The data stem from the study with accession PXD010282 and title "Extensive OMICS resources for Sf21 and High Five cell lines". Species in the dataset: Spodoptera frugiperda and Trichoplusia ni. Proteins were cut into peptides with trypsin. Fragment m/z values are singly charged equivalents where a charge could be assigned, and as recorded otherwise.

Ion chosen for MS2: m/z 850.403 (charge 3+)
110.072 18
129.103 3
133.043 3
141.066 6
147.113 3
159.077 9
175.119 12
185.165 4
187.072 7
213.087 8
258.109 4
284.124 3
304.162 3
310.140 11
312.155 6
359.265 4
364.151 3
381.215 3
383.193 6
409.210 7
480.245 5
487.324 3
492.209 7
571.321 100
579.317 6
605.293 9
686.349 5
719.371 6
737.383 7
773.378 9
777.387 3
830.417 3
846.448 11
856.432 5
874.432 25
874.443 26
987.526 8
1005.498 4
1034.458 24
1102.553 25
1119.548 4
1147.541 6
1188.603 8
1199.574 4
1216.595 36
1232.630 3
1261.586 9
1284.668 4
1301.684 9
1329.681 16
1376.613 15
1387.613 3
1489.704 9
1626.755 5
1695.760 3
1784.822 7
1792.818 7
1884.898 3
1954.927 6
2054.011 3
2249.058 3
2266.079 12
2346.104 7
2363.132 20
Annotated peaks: y1 175.119; y2 304.162; y5 571.321; y6 686.349; y7 773.378; y8 874.432; y9 1034.458; y10 1147.541; y11 1261.586; y12 1376.613; y13 1489.704; y14 1626.755; y16 1784.822; y18 1954.927; y19 2054.011; y21 2266.079; y22 2363.132; b2 187.072; b3 284.124; y21-NH3 2249.058; y22-NH3 2346.104; a2 159.077; int PD 213.087; int PPD 310.140; int PDV 312.155; int PDVA 383.193; int PPDV 409.210; int PPDVA 480.245; int PPDVAV 579.317; imm H 110.072; imm C(cam) 133.043
Rank 1: GEPPDVAVGTHIDNLC(+57.02)TSDPAVER, firm, 99%
Modified residues: carbamidomethylation on C16 | Molecular formula: C106H169N31O40S | Calculated monoisotopic mass: 2548.1864 Da | Cleavages seen: 17 of 23 | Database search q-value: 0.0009 | Precursor neutral mass: 2548.187 Da